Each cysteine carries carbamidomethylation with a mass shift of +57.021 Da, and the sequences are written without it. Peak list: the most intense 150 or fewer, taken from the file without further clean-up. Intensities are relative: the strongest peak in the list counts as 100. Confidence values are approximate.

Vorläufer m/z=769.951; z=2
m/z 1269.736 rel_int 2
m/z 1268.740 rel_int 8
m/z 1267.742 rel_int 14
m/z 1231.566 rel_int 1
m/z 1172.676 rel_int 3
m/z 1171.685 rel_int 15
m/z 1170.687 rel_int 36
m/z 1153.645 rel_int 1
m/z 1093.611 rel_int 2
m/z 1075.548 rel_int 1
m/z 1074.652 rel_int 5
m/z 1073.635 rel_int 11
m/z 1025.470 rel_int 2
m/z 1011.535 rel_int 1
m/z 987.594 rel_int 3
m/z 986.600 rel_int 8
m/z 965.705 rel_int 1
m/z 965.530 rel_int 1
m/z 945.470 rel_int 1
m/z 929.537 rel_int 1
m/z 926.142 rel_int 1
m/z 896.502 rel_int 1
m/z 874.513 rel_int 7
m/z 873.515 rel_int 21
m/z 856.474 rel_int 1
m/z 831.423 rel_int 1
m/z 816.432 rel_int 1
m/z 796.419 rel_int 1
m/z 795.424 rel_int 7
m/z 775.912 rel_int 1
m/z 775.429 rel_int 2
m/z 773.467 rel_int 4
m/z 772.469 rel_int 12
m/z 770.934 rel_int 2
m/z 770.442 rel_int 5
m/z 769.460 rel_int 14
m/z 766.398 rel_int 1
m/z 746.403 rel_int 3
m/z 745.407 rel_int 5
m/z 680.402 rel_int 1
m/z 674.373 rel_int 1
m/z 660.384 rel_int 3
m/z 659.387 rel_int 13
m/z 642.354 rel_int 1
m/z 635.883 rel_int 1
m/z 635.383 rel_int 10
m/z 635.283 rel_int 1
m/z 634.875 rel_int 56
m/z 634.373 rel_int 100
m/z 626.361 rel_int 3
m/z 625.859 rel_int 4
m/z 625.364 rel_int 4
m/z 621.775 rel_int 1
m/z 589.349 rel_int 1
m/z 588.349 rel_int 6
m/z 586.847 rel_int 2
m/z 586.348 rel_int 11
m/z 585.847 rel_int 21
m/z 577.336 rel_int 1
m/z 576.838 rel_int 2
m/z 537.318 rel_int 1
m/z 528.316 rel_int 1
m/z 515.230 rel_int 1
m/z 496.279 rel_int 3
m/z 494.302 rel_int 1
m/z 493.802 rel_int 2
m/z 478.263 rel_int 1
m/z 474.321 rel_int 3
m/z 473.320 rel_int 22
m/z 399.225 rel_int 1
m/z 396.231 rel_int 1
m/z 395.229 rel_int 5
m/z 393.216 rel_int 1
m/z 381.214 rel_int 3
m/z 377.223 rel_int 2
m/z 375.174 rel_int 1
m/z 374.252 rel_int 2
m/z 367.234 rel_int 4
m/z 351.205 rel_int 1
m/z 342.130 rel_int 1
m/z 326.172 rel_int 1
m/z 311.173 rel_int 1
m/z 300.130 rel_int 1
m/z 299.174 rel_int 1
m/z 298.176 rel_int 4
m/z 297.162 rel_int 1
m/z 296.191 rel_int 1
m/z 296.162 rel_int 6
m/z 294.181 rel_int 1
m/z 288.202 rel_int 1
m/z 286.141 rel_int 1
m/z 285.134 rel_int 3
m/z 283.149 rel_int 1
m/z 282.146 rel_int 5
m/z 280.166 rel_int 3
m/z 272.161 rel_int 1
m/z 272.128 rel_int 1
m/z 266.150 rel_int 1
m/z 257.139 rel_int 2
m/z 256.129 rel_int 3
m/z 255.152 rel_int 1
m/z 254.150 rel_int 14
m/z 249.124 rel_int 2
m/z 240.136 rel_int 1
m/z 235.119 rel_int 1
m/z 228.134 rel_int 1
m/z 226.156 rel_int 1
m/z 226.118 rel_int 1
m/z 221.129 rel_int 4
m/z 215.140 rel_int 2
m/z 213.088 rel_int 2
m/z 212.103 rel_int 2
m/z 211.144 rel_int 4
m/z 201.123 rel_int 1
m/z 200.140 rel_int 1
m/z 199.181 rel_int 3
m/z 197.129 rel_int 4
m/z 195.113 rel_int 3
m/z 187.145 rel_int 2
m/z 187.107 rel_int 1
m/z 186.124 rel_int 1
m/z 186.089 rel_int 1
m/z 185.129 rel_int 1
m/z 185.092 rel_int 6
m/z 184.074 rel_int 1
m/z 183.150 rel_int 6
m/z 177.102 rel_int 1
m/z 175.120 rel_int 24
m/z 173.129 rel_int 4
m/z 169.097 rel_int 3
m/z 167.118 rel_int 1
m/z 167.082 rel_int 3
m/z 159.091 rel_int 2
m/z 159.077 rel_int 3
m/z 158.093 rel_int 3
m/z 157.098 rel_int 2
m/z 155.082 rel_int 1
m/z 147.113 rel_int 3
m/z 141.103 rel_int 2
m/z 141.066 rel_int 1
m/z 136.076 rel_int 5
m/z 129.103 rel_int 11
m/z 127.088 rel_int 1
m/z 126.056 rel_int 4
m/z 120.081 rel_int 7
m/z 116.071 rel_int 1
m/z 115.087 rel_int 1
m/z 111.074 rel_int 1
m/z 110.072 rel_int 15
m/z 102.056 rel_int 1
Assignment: ASLPPSLTIADVAKR
ID confidence: confident, 99%
Monoisotopic mass: 1537.8828 Da
Intensity explained: 70%
Bond coverage: 12 of 14
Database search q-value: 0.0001
From protein: Large ribosomal subunit protein eL38 (rpl-38, Q9C2B9)
Position in protein: 60-74
Protein's organism: Neurospora crassa
Precursor neutral mass: 1537.887 Da
Stretches of unproven order: A1-S2, A13-K14
What each peak is: 141.066 -> b2-H2O, 157.098 -> int. PS-CO, 158.093 -> y1-NH3, 159.077 -> b2, 167.082 -> int. PS-H2O, 167.118 -> int. PP-CO, 173.129 -> int. SL-CO, 175.120 -> y1, 183.150 -> int. LP-CO, 185.092 -> int. PS, 185.129 -> int. IA, 187.145 -> int. LT-CO, 195.113 -> int. PP, 197.129 -> int. LT-H2O, 200.140 -> int. AK, 201.123 -> int. SL, 211.144 -> int. LP, 215.140 -> int. LT, 254.150 -> b3-H2O, 255.152 -> b3-H2O 13C, 272.161 -> b3, 280.166 -> int. SLP-H2O, 282.146 -> int. PPS, 283.149 -> int. PPS 13C, 286.141 -> int. ADV, 298.176 -> int. SLP, 351.205 -> b4-H2O, 374.252 -> y3, 395.229 -> int. SLPP, 396.231 -> int. SLPP 13C, 399.225 -> int. PSLT, 473.320 -> y4, 474.321 -> y4 13C, 493.802 -> y9^2, 494.302 -> y9^2 13C, 496.279 -> int. PPSLT, 528.316 -> y10-H2O^2, 537.318 -> y10^2, 576.838 -> y11-H2O^2, 577.336 -> y11-H2O^2 13C, 585.847 -> y11^2, 586.348 -> y11^2 13C, 586.847 -> y11^2 13C2, 588.349 -> y5, 589.349 -> y5 13C, 625.364 -> y12-H2O^2, 634.373 -> y12^2, 634.875 -> y12^2 13C, 642.354 -> y6-NH3, 659.387 -> y6, 772.469 -> y7, 773.467 -> y7 13C, 873.515 -> y8, 874.513 -> y8 13C, 986.600 -> y9, 1073.635 -> y10, 1170.687 -> y11, 1171.685 -> y11 13C, 1267.742 -> y12, 1268.740 -> y12 13C, 1269.736 -> y12 13C2

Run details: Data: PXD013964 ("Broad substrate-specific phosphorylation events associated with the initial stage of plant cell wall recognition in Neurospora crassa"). Species of origin: Neurospora crassa. Sample details: strain: FGSC 2489; genotype: wild type; medium: Vogel's salts, pre-grown on 2% sucrose; treatment: D-xylose; dose: 2 mM; time: 2 minute. The protease used was trypsin. MS instrument: Q Exactive.